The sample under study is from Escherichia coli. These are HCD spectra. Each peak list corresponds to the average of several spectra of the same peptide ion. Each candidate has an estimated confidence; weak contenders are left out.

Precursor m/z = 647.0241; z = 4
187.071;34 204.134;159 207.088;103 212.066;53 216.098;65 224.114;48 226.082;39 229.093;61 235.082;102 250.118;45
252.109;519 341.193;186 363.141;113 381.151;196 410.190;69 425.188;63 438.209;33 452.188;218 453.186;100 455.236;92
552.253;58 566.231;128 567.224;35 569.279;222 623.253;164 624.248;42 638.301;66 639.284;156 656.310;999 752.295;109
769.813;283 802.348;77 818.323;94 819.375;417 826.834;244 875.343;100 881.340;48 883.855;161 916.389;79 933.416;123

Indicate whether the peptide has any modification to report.
None to report.

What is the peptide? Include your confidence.
HNEANGEENRDGTNNNYSNNHGK
Confidence in the match: 99%
Also possible: n/a

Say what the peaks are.
187.071 = int GE | 204.134 = y2 | 216.098 = int TN | 224.114 = a2 | 229.093 = int NN | 235.082 = b2-NH3 | 252.109 = b2 | 341.193 = y3 | 363.141 = b3-H2O | 381.151 = b3 | 410.190 = y7++ | 438.209 = y4-NH3 | 452.188 = b4 | 453.186 = int SNNH | 455.236 = y4 | 552.253 = y5-NH3 | 566.231 = b5 | 569.279 = y5 | 623.253 = b6 | 624.248 = b6 isotope | 638.301 = y6-H2O | 639.284 = y6-NH3 | 656.310 = y6 | 752.295 = b7 | 769.813 = b14++ | 802.348 = y7-NH3 | 818.323 = b15-NH3++ | 819.375 = y7 | 826.834 = b15++ | 875.343 = b16-NH3++ | 881.340 = b8 | 883.855 = b16++ | 916.389 = y8-NH3 | 933.416 = y8

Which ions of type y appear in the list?
y2, y3, y4, y5, y6, y7 and y8.

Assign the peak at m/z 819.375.
You are looking at y7 at m/z 819.375, which corresponds to the last 7 residues (YSNNHGK), charge 1+.

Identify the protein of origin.
Glycogen debranching enzyme (glgX, P15067), residues 457 to 479.